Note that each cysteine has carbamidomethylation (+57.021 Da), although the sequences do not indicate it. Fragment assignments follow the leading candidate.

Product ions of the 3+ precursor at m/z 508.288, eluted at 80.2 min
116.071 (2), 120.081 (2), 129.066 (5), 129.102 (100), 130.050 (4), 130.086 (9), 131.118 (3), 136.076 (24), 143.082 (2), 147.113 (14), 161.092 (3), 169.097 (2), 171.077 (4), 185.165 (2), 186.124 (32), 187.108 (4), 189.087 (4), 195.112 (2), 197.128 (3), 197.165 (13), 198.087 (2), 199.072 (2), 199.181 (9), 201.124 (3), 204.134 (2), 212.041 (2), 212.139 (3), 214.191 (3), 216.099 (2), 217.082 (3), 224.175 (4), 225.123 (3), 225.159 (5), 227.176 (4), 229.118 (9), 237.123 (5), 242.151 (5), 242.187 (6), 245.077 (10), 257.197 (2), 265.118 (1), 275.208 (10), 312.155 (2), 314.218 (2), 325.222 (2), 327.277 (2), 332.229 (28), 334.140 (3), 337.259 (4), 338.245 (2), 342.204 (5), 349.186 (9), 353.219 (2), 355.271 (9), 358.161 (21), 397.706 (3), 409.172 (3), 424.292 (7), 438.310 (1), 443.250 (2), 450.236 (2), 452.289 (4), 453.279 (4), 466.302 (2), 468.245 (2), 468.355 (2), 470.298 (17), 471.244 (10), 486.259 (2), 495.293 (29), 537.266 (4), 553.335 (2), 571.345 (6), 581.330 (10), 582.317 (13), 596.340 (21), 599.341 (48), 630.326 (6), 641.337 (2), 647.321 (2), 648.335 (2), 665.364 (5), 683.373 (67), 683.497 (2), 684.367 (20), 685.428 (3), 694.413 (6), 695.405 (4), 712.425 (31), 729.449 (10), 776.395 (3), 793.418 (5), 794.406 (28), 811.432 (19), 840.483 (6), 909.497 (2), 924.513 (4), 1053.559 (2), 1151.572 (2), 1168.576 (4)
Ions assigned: 147.11 y_1, 275.21 y_2, 332.23 y_3, 495.29 y_4, 596.34 y_5, 683.37 y_6, 811.43 y_7, 924.51 y_8, 1053.56 y_9, 1168.58 y_10, 641.34 y_11²⁺, 242.19 b_2, 355.27 b_3, 470.30 b_4, 599.34 b_5, 712.43 b_6, 840.48 b_7, 129.10 y_1-H2O, 130.09 y_1-NH3, 257.20 y_2-H2O, 314.22 y_3-H2O, 665.36 y_6-H2O, 793.42 y_7-H2O, 794.41 y_7-NH3, 397.71 y_7-NH3²⁺, 224.18 b_2-H2O, 225.16 b_2-NH3, 337.26 b_3-H2O, 338.25 b_3-NH3, 452.29 b_4-H2O, 581.33 b_5-H2O, 582.32 b_5-NH3, 694.41 b_6-H2O, 695.41 b_6-NH3, 909.50 b_8-H2O, 214.19 a_2, 327.28 a_3, 571.35 a_5, 161.09 int. ST-CO, 171.08 int. ST-H2O, 186.12 int. GK, 189.09 int. ST, 198.09 int. QS-H2O, 199.18 int. LL-CO, 201.12 int. LD-CO, 216.10 int. QS, 217.08 int. DE-CO, 227.18 int. LL, 229.12 int. LD, 237.12 int. TY-CO, 242.15 int. LQ, 245.08 int. DE, 265.12 int. TY, 342.20 int. LLD, 349.19 int. YGK, 358.16 int. LDE, 409.17 int. STYG, 450.24 int. TYGK, 471.24 int. LLDE, 136.08 Imm-Y
Best candidate: KLLDELQSTYGKK 0.99
Mods: none; Intensity explained: 83%; Cleavages seen: 11 of 12; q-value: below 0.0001; Protein match: DUF4460 domain-containing protein (LtaPh_2619800, A0A640KJ79); Position in protein: 690-702; Order not shown by the fragments: K1-L2

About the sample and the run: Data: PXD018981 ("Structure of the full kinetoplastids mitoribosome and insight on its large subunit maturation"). Species in the dataset: Leishmania tarentolae and Trypanosoma cruzi cruzi. Enzymatic digestion was performed using trypsin. Fragmentation by HCD; spectra measured on Q Exactive.